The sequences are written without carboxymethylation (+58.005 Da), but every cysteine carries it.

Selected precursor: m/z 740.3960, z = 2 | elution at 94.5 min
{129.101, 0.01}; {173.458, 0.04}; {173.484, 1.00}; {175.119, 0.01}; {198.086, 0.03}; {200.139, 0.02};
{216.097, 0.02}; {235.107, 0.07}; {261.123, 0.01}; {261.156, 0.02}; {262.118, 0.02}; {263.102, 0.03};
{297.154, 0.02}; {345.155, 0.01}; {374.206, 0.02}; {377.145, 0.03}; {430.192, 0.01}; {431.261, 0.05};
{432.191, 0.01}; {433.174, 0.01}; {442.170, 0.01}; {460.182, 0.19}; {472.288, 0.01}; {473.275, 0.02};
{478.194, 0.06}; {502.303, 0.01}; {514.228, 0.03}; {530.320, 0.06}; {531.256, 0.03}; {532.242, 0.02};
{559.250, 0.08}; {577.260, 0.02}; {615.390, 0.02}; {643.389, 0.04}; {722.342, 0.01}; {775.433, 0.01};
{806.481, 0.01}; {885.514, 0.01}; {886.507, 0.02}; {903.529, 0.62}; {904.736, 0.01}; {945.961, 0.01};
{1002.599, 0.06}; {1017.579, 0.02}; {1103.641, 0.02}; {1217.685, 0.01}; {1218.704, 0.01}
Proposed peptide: DFNTVPYIVGINK (prob. 0.99)
Modifications: none
Formula: C69H106N16O20
Calculated mass: 1478.7769 Da
Explained intensity: 50%
Order not shown by the fragments: D1-F2, Y7-V9, G10-I11, N12-K13
Peak labels: y1-H2O 129.101, int(NT-H2O) 198.086, int(NT) 216.097, a2 235.107, int(PY) 261.123, y2 261.156, int(FN) 262.118, b2 263.102, int(PYI) 374.206, b3 377.145, y4 431.261, b4-H2O 460.182, int(VPYI) 473.275, b4 478.194, b5-H2O 559.250, b5 577.260, y7 806.481, y8-NH3 886.507, y8 903.529, y9 1002.599, y10 1103.641, y11 1217.685

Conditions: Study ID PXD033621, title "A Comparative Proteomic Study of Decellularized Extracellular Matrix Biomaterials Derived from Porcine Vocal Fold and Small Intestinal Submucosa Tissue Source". This sample is of Sus scrofa origin. Conditions of this sample: material: small intestinal submucosa; treatment: decellularized (commercial). Peptides were generated by digestion with trypsin. Spectra were acquired on Orbitrap Fusion.